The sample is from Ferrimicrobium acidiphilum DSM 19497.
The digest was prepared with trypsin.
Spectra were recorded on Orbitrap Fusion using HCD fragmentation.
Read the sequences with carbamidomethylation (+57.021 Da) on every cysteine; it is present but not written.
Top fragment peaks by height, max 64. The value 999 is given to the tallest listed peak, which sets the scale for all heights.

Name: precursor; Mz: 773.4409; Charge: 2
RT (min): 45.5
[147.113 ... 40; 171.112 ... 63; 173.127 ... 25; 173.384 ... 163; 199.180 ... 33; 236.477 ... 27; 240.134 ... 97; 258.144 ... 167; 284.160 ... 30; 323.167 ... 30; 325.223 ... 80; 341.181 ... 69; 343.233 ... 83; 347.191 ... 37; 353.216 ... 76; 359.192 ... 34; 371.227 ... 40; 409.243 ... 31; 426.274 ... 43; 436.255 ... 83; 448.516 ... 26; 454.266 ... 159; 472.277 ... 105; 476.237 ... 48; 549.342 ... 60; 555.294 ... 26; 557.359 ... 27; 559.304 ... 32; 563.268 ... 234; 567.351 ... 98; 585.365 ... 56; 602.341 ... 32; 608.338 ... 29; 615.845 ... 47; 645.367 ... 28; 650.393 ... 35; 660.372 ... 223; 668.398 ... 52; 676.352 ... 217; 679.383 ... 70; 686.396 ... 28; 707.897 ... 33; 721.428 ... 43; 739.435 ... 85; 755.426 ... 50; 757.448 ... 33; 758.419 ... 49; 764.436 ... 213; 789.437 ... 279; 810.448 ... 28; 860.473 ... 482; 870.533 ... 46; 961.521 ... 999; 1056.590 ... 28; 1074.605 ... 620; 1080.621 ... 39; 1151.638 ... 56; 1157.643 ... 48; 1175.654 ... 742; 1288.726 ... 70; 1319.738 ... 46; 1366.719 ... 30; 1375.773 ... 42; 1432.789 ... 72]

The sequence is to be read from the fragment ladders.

The precursor m/z of 773.4409 at charge 2+ translates to a neutral mass of 1544.867 Da.

The y ions, taken from the C-terminus, build up from water plus a proton (19.018):
y1 147.113: +128.095 = K
y3 347.191: +200.078 = a gap that may be A + E (this step gives no order)
y4 476.237: +129.046 = E
y5 563.268: +87.031 = S
y6 676.352: +113.084 = L/I
y7 789.437: +113.085 = L/I
y8 860.473: +71.036 = A
y9 961.521: +101.048 = T
y10 1074.605: +113.084 = L/I
y11 1175.654: +101.049 = T
y12 1288.726: +113.072 = L/I
y13 1375.773: +87.047 = S
y14 1432.789: +57.016 = G
Gap between the last y ion and the whole peptide (MH+): 113.09 = L/I

b series from the N-terminal end, starting value H+ (1.007):
b2 171.112: +170.105 = a gap that may be A + V, or G + L/I (this step gives no order)
b3 258.144: +87.032 = S
b4 371.227: +113.083 = L/I
b5 472.277: +101.050 = T
b6 585.365: +113.088 = L/I
b8 757.448: +172.083 = a gap that may be A + T (this step gives no order)
b9 870.533: +113.085 = L/I

These steps get as far as LGSLTLTALLSE[gap 200.078]K, leaving the gaps open. L is written for L/I.

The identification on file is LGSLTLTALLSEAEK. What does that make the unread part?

AE accounts for the 200.078 gap (calc. 200.080).
The whole peptide comes to 1544.866 Da, against 1544.867 measured.

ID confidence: 0.99
Explained peaks: 961.52 = y9, 1175.65 = y11, 1074.61 = y10, 860.47 = y8, 789.44 = y7, 563.27 = y5, 676.35 = y6, 764.44 = prec-H2O++, 258.14 = b3, 454.27 = b5-H2O, 472.28 = b5, 567.35 = b6-H2O, 240.13 = b3-H2O, 739.44 = b8-H2O, 343.23 = a4, 353.22 = b4-H2O, 1432.79 = y14, 1288.73 = y12, 679.38 = y13-H2O++, 171.11 = b2, 585.37 = b6, 668.40 = b7-H2O, 1157.64 = y11-H2O, 476.24 = y4, 870.53 = b9, 1375.77 = y13, 371.23 = b4, 147.11 = y1, 347.19 = y3, 359.19 = GSLT internal, 707.90 = y14-H2O++, 757.45 = b8, 1056.59 = y10-H2O